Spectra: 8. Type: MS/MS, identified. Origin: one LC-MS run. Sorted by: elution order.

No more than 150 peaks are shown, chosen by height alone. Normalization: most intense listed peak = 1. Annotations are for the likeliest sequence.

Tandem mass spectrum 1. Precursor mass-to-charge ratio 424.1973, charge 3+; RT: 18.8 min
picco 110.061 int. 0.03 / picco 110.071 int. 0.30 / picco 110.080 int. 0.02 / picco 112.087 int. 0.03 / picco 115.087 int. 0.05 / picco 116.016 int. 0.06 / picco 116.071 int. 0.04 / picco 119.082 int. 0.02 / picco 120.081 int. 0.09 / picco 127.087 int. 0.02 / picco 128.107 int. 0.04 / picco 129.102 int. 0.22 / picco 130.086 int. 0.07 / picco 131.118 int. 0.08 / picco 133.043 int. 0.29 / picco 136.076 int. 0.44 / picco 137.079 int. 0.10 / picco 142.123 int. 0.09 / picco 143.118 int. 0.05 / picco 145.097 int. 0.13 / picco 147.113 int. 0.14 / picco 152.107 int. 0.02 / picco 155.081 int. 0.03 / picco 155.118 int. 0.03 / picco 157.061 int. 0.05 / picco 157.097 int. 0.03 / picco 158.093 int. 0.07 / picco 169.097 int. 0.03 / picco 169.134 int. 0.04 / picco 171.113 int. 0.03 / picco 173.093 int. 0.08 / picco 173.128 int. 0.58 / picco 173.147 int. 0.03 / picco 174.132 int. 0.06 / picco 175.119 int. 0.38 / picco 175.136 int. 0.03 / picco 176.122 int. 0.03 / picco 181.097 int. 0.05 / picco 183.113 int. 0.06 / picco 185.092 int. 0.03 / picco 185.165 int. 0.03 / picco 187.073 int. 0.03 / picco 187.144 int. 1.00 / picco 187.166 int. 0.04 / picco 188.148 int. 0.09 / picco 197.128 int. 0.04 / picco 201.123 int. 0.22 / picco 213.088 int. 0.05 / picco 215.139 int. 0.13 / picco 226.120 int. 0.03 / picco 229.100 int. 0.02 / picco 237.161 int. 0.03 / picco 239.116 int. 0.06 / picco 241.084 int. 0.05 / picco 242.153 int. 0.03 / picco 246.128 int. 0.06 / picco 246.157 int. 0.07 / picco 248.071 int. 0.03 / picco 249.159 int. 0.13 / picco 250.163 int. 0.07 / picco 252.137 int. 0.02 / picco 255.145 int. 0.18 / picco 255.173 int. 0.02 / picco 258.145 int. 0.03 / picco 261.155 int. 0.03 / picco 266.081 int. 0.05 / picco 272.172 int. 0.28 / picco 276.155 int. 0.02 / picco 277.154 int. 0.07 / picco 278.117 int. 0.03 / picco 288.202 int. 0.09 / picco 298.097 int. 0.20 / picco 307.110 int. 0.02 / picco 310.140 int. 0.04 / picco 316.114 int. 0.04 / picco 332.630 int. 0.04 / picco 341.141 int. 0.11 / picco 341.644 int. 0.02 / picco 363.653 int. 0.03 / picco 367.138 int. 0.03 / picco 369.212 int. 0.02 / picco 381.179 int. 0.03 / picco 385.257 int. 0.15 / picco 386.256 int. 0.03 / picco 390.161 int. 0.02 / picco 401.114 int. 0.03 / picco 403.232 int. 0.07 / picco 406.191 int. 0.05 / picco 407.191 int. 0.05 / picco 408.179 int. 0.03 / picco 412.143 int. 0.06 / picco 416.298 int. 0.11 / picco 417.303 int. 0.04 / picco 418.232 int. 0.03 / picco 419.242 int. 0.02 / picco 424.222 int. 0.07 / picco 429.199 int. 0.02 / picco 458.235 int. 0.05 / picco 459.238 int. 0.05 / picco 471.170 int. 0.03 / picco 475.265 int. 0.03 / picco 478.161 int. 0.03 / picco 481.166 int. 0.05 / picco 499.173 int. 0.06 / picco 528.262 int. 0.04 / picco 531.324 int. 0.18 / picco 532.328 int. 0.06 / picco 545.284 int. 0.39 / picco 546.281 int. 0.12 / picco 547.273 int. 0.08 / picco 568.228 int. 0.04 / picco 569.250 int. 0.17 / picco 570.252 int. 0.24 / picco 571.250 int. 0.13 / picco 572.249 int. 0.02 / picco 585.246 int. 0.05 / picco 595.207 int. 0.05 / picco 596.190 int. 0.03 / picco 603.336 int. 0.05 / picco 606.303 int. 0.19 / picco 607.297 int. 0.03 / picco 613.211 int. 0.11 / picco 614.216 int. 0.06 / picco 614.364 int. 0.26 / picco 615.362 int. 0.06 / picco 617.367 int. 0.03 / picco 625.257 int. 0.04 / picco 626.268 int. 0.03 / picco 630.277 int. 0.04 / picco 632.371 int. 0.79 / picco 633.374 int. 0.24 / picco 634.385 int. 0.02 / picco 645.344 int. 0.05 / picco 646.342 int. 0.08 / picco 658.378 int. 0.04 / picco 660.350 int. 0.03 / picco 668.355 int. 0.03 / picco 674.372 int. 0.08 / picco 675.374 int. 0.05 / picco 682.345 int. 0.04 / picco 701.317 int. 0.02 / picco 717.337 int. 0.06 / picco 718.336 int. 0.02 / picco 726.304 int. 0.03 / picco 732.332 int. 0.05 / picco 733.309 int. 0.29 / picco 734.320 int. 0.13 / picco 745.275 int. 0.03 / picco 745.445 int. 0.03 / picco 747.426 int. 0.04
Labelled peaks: y1+ = 175.12, y2+ = 272.17, y3+ = 385.26, y4+ = 545.28, y5+ = 658.38, b2+ = 298.10, b3+ = 412.14, b4+ = 499.17, b5+ = 613.21, b5++ = 307.11, b6+ = 726.30, b6++ = 363.65, y1-NH3+ = 158.09, y2-NH3+ = 255.15, y4-NH3+ = 528.26, y9-NH3++ = 547.27, b4-H2O+ = 481.17, b4-H2O++ = 241.08, b5-H2O+ = 595.21, b5-NH3+ = 596.19, a1+ = 133.04, imm. H = 110.07, imm. R-NH3 = 112.09, y1+ isotope = 176.12, y3+ isotope = 386.26, b5+ isotope = 614.22
Top candidate: C[+57.0215]HNSNIC[+57.0215]IPR, 0.99
Bond coverage: 8 of 9

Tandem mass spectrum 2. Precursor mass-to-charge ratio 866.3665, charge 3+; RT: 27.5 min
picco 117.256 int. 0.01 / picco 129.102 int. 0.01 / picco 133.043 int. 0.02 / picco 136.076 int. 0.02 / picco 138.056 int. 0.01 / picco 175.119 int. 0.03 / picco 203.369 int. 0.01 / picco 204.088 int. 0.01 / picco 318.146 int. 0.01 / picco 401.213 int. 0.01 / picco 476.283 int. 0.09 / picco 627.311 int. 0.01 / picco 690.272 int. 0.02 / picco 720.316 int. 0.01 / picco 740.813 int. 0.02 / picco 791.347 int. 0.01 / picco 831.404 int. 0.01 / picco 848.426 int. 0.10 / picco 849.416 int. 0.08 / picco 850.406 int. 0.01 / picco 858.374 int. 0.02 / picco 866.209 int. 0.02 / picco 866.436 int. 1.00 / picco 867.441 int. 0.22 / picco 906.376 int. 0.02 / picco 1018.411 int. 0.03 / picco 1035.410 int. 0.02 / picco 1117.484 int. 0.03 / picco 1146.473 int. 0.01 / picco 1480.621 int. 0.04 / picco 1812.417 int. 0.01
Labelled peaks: y6+ = 720.32, y7+ = 791.35, y8+ = 906.38, y9+ = 1035.41, y13+ = 1480.62, y13++ = 740.81, b5+ = 401.21, b7+ = 627.31, b9+ = 858.37, b10+ = 1018.41, b11+ = 1117.48, y1-H2O+ = 129.10, y10-NH3+ = 1146.47, int. PGY = 318.15, int. PGYQED = 690.27, imm. C(cam) = 133.04, imm. Y = 136.08
Top candidate: KSGGAPEC[+57.0215]AC[+57.0215]VPGYQEDANGNC[+57.0215]QK, 0.90
Bond coverage: 9 of 23

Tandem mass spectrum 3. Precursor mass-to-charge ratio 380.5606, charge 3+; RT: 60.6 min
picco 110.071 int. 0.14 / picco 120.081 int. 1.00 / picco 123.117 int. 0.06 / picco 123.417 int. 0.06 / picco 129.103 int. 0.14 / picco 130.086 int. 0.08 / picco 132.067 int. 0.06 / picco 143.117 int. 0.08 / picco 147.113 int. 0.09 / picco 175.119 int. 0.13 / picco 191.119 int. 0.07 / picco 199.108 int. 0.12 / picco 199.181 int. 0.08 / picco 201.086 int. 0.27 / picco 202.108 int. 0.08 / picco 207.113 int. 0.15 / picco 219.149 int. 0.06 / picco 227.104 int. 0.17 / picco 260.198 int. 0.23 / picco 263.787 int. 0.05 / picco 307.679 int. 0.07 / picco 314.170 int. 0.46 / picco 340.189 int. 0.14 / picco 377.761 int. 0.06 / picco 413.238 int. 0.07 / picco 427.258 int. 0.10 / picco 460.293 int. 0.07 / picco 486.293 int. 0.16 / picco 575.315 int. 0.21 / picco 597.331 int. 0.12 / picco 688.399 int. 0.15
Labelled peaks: y1+ = 147.11, y2+ = 260.20, y4+ = 486.29, y5++ = 307.68, b2+ = 201.09, b3+ = 314.17, b4+ = 427.26, y1-H2O+ = 129.10, y1-NH3+ = 130.09, y5-NH3+ = 597.33, int. PEL = 340.19
Top candidate: AELIVQPELK, 0.99
Bond coverage: 7 of 9

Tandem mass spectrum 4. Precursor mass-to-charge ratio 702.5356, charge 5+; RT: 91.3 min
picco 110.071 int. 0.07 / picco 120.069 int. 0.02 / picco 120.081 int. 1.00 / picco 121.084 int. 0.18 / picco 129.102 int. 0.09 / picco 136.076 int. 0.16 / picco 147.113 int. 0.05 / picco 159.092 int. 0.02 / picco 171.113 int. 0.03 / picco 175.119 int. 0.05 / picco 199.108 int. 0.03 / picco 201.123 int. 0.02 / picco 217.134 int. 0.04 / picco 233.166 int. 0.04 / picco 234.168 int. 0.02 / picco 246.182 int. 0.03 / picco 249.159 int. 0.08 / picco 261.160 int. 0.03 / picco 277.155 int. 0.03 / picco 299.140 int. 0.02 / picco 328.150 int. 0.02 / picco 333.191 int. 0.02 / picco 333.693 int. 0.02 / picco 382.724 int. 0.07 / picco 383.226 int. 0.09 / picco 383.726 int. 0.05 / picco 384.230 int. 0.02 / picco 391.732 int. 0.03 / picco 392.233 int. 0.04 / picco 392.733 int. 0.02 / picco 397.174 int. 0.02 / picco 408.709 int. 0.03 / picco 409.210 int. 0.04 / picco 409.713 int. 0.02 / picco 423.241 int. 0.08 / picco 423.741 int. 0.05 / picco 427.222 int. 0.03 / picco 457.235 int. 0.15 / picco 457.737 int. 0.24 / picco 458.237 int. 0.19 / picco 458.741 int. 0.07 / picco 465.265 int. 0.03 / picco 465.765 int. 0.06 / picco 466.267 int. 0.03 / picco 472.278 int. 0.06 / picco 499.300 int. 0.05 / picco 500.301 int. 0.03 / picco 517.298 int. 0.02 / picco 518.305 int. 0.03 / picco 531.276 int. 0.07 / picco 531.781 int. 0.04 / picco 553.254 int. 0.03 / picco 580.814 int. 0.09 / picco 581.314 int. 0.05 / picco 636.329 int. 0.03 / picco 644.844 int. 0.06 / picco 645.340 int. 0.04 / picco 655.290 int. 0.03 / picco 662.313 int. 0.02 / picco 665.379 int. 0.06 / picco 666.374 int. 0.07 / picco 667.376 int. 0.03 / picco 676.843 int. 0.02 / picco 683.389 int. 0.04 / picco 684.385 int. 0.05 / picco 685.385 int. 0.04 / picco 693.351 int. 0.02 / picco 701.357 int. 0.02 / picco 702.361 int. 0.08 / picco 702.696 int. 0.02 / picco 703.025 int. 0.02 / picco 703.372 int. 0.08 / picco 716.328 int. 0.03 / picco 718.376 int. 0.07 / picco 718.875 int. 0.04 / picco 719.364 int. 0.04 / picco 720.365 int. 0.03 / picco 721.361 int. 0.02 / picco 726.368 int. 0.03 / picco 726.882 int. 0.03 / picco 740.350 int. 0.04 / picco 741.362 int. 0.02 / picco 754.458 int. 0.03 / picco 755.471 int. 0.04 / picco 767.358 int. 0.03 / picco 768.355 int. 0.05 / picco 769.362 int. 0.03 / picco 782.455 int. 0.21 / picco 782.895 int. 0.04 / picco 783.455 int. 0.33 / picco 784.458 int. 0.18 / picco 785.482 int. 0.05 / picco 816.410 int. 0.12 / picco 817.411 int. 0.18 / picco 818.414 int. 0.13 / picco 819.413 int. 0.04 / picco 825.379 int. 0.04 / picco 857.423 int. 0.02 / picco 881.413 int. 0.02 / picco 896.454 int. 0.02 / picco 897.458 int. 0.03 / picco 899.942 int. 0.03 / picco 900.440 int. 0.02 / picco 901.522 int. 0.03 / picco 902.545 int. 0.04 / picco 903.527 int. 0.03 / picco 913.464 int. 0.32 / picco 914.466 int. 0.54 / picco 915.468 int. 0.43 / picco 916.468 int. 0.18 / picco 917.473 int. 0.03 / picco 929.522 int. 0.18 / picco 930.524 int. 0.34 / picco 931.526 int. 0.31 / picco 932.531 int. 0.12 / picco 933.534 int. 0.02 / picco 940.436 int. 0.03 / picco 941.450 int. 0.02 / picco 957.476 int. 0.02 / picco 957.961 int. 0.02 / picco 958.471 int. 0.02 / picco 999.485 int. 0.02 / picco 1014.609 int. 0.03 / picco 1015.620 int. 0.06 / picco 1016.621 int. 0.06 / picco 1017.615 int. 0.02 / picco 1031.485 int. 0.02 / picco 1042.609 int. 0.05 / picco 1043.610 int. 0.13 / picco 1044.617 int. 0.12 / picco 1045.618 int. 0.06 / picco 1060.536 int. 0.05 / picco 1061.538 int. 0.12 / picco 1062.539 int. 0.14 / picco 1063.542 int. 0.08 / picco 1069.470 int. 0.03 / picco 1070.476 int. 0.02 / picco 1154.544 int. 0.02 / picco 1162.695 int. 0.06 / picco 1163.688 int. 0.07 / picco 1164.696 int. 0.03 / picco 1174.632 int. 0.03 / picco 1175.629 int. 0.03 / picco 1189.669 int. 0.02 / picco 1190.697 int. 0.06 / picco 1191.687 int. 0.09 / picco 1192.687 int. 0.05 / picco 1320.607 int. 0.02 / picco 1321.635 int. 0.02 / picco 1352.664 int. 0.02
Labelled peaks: y1+ = 175.12, y4+ = 518.31, y7++ = 423.24, y9+ = 1061.54, y9++ = 531.28, y10++ = 580.81, y11++ = 644.84, y12++ = 718.38, y13++ = 782.90, y15++ = 899.94, y16++ = 957.48, y24+++ = 940.44, b2+ = 277.16, b11+ = 1320.61, y4-H2O+ = 500.30, y11-NH3++ = 636.33, a2+ = 249.16, int. NPVF = 458.24, imm. H = 110.07, imm. F = 120.08, imm. Y = 136.08, imm. F isotope = 121.08, y7++ isotope = 423.74, y9++ isotope = 531.78, y10++ isotope = 581.31, y11++ isotope = 645.34, y12++ isotope = 718.88, y15++ isotope = 900.44, y9+ isotope = 1062.54, y9+ 2nd isotope = 1063.54
Top candidate: IYYIHTADDEVKM[+15.9949]DSFEFQVTDGRNPVFR, 0.90
Bond coverage: 13 of 28
Probably mixed in: RTVAAPSVFIFPPSDEQLK (3+, m/z 701.38): y1+ = 147.11, b5+ = 499.30, y4+ = 517.30, b8+ = 782.46, y7+ = 816.41, y8+ = 913.46, b9+ = 929.52, b10+ = 1042.61, y9+ = 1060.54, b11+ = 1189.67

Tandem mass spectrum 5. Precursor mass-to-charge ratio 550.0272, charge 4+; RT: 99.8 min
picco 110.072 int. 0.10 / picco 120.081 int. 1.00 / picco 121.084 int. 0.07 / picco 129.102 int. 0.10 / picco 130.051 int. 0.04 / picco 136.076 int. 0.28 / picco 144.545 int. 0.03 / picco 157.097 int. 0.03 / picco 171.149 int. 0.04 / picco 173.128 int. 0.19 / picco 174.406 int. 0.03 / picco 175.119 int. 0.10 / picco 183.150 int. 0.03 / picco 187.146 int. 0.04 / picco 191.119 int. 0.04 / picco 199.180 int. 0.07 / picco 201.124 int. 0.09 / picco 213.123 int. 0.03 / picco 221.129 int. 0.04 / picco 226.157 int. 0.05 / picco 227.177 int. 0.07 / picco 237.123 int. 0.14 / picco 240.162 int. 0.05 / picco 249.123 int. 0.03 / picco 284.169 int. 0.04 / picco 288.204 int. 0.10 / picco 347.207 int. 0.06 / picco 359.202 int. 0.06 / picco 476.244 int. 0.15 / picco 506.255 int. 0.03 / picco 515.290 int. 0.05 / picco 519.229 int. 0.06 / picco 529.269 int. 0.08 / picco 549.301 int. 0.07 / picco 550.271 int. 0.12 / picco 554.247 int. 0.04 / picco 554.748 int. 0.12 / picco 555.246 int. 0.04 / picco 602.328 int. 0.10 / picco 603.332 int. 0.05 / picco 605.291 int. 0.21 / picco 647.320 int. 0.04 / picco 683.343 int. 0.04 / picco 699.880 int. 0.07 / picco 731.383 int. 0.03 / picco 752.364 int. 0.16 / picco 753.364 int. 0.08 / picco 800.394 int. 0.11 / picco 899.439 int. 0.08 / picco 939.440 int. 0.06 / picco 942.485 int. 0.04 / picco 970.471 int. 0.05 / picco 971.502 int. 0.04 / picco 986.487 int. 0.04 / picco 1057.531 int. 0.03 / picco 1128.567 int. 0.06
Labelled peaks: y1+ = 175.12, y3+ = 347.21, y4+ = 476.24, y5+ = 605.29, y6+ = 752.36, y7+ = 899.44, y8+ = 970.47, b2+ = 201.12, b9+ = 986.49, b10+ = 1057.53, b10++ = 529.27, b11+ = 1128.57, a2+ = 173.13, int. PK = 226.16, imm. F = 120.08, imm. Y = 136.08, imm. F isotope = 121.08, y6+ isotope = 753.36
Top candidate: TVQPKPDYGAAVAFFEETAR, 0.99
Bond coverage: 11 of 19

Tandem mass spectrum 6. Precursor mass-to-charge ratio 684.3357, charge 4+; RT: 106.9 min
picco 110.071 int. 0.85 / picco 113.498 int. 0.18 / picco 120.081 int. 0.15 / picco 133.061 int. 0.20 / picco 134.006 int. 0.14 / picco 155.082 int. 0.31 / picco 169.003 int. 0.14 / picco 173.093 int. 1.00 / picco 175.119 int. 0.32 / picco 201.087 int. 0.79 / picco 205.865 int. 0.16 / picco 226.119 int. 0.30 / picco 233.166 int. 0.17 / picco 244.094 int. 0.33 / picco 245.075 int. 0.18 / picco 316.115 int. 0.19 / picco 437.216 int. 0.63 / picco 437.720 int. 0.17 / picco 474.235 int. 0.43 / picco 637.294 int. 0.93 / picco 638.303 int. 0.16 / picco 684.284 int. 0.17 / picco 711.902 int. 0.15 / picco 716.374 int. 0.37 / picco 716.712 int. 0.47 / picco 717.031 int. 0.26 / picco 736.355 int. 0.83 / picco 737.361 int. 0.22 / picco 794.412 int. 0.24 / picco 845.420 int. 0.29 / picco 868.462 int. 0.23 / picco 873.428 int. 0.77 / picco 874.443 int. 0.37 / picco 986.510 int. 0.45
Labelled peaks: y1+ = 175.12, y4+ = 474.24, y5+ = 637.29, y7+ = 873.43, y7++ = 437.22, y8+ = 986.51, y15++ = 868.46, y18+++ = 716.37, y22+++ = 845.42, b2+ = 201.09, b3+ = 316.12, a2+ = 173.09, int. PQ = 226.12, int. DQ = 244.09, imm. H = 110.07, y7++ isotope = 437.72, y5+ isotope = 638.30, y18+++ isotope = 716.71
Top candidate: AEDQGSPQWHDLATVIIHVYPSDR, 0.90
Bond coverage: 9 of 23

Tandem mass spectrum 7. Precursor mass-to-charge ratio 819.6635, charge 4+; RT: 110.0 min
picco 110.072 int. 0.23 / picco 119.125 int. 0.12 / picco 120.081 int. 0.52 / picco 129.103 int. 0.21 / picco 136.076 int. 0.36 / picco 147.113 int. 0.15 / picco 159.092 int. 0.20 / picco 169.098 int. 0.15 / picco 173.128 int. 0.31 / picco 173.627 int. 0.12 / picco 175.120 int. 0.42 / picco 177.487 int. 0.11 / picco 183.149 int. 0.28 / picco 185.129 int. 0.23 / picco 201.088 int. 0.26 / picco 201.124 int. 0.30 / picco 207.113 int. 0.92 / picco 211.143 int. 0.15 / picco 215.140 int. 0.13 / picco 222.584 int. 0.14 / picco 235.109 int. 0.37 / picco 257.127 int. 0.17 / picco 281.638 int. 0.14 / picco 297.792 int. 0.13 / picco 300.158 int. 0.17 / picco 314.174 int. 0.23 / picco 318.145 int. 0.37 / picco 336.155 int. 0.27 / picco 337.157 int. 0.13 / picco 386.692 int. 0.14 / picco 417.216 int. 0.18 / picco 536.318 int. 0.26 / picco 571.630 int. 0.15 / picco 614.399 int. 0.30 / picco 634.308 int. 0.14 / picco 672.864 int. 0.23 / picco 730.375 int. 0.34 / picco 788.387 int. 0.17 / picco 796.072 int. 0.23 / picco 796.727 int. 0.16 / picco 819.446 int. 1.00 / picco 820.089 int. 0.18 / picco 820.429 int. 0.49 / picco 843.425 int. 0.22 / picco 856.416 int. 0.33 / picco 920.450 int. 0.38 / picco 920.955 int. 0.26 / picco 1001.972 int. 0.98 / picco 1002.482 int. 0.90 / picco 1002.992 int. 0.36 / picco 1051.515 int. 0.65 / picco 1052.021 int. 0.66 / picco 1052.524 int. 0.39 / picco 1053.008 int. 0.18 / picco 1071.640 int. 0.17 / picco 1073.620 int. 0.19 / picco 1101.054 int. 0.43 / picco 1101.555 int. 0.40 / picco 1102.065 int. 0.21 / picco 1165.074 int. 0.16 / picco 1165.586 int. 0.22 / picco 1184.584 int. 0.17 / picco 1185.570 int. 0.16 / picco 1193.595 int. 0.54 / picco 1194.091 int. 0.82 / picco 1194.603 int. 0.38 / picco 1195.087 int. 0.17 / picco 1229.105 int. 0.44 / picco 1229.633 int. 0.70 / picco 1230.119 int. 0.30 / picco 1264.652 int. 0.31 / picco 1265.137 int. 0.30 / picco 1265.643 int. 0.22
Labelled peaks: y1+ = 175.12, y5+ = 614.40, y12++ = 672.86, y13++ = 730.38, y15++ = 856.42, y16++ = 920.45, y17++ = 1001.97, y18++ = 1051.52, y19++ = 1101.05, y20++ = 1165.07, y21++ = 1193.60, y21+++ = 796.07, y22++ = 1229.11, y23++ = 1264.65, y23+++ = 843.43, b2+ = 235.11, b3+ = 336.16, y21-H2O++ = 1184.58, b3-H2O+ = 318.15, b4-H2O+ = 417.22, a2+ = 207.11, int. TV-CO = 173.13, int. LA = 185.13, int. AE = 201.09, int. TV = 201.12, int. AGQ = 257.13, int. VAE = 300.16, int. AEL = 314.17, imm. H = 110.07, imm. F = 120.08, imm. Y = 136.08, b3+ isotope = 337.16, y16++ isotope = 920.96, y17++ isotope = 1002.48, y17++ 2nd isotope = 1002.99, y18++ isotope = 1052.02, y18++ 2nd isotope = 1052.52, y19++ isotope = 1101.56, y19++ 2nd isotope = 1102.07, y20++ isotope = 1165.59, y21++ isotope = 1194.09, y21++ 2nd isotope = 1194.60
Top candidate: SFTVAELAAGQVVYQHDDRDGSLSDNLVLR, 0.99
Bond coverage: 15 of 29

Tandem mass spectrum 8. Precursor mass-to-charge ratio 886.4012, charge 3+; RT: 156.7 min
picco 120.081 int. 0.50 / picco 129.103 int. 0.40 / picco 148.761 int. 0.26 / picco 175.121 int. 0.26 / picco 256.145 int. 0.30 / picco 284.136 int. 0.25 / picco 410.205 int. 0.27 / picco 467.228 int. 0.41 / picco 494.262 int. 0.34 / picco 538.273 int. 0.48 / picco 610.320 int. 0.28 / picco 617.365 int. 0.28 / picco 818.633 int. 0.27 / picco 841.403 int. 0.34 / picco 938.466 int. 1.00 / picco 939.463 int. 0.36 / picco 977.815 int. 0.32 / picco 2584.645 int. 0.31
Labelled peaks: y4+ = 494.26, y7+ = 841.40, y8+ = 938.47, b4+ = 410.21, b5+ = 467.23, b6+ = 538.27, y1-H2O+ = 129.10, imm. F = 120.08, y8+ isotope = 939.46
Top candidate: [-17.0265]-QGLQGAQMGQPWC[+57.0215]FFPPSYPSYK, 0.90
Bond coverage: 6 of 22

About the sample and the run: Sample from Homo sapiens. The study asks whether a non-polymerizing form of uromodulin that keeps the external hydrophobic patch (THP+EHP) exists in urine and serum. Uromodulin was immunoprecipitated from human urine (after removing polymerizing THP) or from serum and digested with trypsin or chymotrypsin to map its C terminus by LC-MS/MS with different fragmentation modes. Sample details: material: urine; method: Orbitrap Exploris 480, FAIMS 3 compensation voltages, 180 min gradient. Proteolysis was carried out with trypsin. Precursor fragmentation: HCD.